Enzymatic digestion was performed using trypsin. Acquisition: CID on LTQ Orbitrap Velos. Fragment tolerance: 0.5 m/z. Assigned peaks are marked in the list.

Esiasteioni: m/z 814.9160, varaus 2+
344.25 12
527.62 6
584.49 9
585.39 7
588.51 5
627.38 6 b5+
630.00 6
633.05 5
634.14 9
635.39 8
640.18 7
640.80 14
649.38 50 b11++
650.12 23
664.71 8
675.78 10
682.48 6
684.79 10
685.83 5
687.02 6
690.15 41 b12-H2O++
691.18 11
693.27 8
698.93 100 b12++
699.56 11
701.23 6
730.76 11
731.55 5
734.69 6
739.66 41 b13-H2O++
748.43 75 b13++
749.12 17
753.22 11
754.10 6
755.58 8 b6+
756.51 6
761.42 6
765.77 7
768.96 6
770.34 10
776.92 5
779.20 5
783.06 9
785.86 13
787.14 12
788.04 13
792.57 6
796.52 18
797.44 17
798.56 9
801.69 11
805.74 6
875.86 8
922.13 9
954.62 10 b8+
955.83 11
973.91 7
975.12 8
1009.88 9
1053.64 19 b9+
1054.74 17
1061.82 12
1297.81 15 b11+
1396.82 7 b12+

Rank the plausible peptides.
RLQQTQAQVDEVVD [99%]

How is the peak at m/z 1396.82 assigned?
m/z 1396.82 corresponds to b12+, i.e. the first 12 residues (RLQQTQAQVDEV), charge 1+.

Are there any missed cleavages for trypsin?
The chain stayed uncut after R1, which makes 1.